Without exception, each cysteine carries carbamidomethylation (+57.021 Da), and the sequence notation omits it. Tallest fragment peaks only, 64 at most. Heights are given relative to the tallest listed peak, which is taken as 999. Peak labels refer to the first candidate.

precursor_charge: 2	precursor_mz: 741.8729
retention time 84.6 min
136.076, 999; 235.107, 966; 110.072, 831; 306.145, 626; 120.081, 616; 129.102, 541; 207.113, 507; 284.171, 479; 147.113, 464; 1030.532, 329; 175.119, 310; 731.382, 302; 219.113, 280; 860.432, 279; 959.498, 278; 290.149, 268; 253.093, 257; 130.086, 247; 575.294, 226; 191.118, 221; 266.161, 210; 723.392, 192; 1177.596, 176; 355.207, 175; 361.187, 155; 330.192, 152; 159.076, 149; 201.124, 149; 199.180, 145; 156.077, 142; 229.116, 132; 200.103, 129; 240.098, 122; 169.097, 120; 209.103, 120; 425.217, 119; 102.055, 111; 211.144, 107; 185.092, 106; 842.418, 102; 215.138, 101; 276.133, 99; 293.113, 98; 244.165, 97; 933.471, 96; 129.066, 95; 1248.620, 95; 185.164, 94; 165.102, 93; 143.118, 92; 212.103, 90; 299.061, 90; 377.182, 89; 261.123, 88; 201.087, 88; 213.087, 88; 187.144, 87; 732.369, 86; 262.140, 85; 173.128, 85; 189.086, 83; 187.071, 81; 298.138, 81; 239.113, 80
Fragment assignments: {"y1": 147.113, "y2": 284.171, "y3": 355.207, "y5": 575.294, "y7": 731.382, "y8": 860.432, "y9": 959.498, "y10": 1030.532, "y11": 1177.596, "y12": 1248.620, "b2": 235.107, "b3": 306.145, "y1-H2O": 129.102, "y1-NH3": 130.086, "y2-H2O": 266.161, "y8-H2O": 842.418, "a2": 207.113, "internal-EG-CO": 159.076, "internal-EG": 187.071, "internal-AF-CO": 191.118, "internal-VE-CO": 201.124, "internal-AH": 209.103, "internal-AF": 219.113, "internal-VE": 229.116, "internal-AAF": 290.149, "internal-AAFA": 361.187, "internal-GVGY": 377.182, "imm(E)": 102.055, "imm(H)": 110.072, "imm(F)": 120.081, "imm(Y)": 136.076}
Rank 1: YAAFAVEGVGYAHK [99%]
Formula: C70H99N17O19; Error: +0.6 ppm; Matched intensity: 73%; Taxon: Caenorhabditis elegans; Specificity: one end was not made by the enzyme; Residues whose order the peaks leave open: Y1-A2, G8-V9, G10-Y11

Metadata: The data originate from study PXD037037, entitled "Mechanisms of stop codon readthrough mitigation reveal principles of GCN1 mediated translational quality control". Organisms in this study: Caenorhabditis elegans and Homo sapiens. The digesting enzyme was trypsin. Fragmentation: HCD; instrument: Q Exactive HF.